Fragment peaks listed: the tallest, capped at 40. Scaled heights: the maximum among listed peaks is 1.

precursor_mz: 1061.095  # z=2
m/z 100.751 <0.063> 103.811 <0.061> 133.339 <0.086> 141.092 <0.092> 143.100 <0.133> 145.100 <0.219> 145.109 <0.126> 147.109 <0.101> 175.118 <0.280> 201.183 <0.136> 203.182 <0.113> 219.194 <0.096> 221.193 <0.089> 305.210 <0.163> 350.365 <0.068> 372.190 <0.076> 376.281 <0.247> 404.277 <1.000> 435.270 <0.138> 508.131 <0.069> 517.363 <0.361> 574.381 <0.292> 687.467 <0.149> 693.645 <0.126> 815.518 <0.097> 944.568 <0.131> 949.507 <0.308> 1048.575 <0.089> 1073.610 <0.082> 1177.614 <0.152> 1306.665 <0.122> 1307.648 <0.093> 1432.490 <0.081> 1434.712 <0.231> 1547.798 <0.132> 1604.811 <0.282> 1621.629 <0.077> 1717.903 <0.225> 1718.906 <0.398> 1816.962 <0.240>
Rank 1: [iTRAQ8plex]-VLGLQEEVGSQLEFLR
Probability: 0.99
Other contenders: none in contention
PTMs: an iTRAQ 8-plex tag on the N-terminus
Theoretical neutral mass: 2120.1784 Da
Explained intensity: 73%
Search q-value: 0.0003
Precursor neutral mass: 2120.175 Da
Order not shown by the fragments: G9-E13, F14-L15
Interpreted peaks:
- 404.277: b(1)
- 1718.906: y(15) 13C
- 517.363: b(2)
- 949.507: y(8)
- 574.381: b(3)
- 1604.811: y(14)
- 175.118: y(1)
- 376.281: a(1)
- 1816.962: b(14)-NH3
- 1434.712: y(12)
- 1717.903: y(15)
- 305.210: tag ion
- 1177.614: y(10)
- 687.467: b(4)
- 435.270: y(3)
- 1547.798: y(13)
- 944.568: b(6)
- 1306.665: y(11)
- 815.518: b(5)
- 1048.575: y(9)
- 1073.610: b(7)

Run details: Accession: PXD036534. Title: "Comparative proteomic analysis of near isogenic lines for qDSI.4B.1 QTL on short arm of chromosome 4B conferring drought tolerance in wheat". Species sampled: Triticum aestivum. Conditions of this sample: strain: near-isogenic line pair qDSI.4B.1-8; material: flag leaf; time: 7 days after anthesis; fraction: 8. The enzyme used for digestion was trypsin. The instrument used was Q Exactive HF.